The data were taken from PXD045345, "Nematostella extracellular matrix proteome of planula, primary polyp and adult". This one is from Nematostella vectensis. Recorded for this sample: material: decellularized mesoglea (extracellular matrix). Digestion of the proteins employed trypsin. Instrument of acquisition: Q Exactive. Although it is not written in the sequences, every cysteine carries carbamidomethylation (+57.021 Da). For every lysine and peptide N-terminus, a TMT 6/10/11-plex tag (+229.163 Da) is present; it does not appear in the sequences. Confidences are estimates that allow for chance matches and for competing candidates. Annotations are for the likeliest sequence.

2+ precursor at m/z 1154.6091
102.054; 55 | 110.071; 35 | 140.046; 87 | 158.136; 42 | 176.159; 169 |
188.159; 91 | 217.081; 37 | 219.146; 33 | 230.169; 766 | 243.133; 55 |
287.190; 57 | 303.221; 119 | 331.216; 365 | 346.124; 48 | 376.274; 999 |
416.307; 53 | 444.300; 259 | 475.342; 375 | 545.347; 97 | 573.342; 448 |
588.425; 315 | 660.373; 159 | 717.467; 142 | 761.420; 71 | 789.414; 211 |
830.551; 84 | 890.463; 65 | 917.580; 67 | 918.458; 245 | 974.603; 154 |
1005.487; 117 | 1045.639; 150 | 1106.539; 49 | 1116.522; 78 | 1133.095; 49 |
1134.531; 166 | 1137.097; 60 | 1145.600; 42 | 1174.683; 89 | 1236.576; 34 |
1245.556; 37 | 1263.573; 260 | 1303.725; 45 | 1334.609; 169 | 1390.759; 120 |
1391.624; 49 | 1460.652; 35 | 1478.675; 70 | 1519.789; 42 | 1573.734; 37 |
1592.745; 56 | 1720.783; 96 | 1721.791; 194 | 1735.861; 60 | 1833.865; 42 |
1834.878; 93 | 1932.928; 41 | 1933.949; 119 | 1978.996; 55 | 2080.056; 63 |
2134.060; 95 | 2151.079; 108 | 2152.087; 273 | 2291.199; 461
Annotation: 102.054 -> immonium E, 217.081 -> internal-ES, 230.169 -> cleaved tag, 243.133 -> internal-LE, 303.221 -> a(1), 331.216 -> b(1), 346.124 -> internal-ESE, 376.274 -> y(1), 416.307 -> a(2), 444.300 -> b(2), 475.342 -> y(2), 545.347 -> a(3), 573.342 -> b(3), 588.425 -> y(3), 660.373 -> b(4), 717.467 -> y(4), 761.420 -> a(5), 789.414 -> b(5), 830.551 -> y(5), 890.463 -> a(6), 917.580 -> y(6), 918.458 -> b(6), 974.603 -> y(7), 1005.487 -> b(7), 1045.639 -> y(8), 1106.539 -> a(8), 1116.522 -> b(8)-H2O, 1134.531 -> b(8), 1145.600 -> p-H2O^2, 1174.683 -> y(9), 1245.556 -> b(9)-H2O, 1263.573 -> b(9), 1303.725 -> y(10), 1334.609 -> b(10), 1390.759 -> y(11), 1391.624 -> b(11), 1460.652 -> b(12)-H2O, 1478.675 -> b(12), 1519.789 -> y(12), 1573.734 -> b(13)-H2O, 1720.783 -> b(14), 1721.791 -> b(14) isotope, 1735.861 -> y(14), 1833.865 -> b(15), 1932.928 -> b(16)
Candidate: TLESEESEEAGSLELVK (99%)
Elemental formula: C93[13C]8H168N20[15N]2O38
Explained intensity: 78%
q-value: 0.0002
Organism: Nematostella vectensis